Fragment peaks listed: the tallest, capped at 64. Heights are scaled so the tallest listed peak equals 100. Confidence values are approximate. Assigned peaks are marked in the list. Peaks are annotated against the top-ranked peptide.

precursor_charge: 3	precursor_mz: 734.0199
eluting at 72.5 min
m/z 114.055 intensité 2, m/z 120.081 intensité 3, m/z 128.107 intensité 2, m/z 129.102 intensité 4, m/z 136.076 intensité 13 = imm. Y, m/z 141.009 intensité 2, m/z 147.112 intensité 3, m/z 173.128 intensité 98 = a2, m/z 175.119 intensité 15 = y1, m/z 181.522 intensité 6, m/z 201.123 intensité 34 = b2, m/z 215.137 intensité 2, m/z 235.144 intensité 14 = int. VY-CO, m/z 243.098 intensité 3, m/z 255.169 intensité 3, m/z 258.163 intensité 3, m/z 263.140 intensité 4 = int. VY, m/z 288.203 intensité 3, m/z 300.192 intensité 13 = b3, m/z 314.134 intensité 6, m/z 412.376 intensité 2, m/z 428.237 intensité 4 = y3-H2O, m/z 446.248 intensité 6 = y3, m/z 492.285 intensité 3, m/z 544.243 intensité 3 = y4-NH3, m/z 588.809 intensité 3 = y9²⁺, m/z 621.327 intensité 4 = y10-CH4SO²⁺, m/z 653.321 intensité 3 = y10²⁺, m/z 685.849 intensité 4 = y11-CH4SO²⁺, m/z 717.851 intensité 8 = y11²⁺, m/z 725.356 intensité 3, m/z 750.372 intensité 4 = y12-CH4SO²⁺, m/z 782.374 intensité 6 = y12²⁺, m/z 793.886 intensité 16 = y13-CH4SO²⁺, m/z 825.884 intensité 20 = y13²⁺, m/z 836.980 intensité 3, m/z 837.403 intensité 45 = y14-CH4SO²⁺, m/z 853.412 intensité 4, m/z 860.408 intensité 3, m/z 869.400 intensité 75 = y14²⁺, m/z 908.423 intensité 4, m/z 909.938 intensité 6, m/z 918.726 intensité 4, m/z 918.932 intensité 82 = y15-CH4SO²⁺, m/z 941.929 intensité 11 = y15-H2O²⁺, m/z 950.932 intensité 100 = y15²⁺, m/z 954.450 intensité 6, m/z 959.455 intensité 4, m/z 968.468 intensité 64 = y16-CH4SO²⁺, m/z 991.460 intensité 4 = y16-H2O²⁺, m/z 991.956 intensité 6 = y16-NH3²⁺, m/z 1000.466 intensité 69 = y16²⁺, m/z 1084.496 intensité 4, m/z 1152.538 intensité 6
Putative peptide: SIVYSSEEEEM[Oxidation]ILLDRDR
Estimated confidence: firm
PTMs: oxidation on M11; Theoretical neutral mass: 2199.0365 Da; Matched intensity: 89%; Bond coverage: 10 of 17; Protein match: Inactive ATP-dependent zinc metalloprotease FTSHI 5 (KIW84_063900, A0A9D4WB26); Observed mass: 2199.038 Da

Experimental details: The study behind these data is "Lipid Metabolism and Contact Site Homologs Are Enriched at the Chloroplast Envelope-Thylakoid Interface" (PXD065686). In terms of species, the sample is from Lathyrus oleraceus. Sample conditions: material: chloroplast membrane fraction; extract: sucrose gradient membrane fraction, in-gel tryptic digest. The proteins had been digested by trypsin. MS/MS acquired on Orbitrap Eclipse.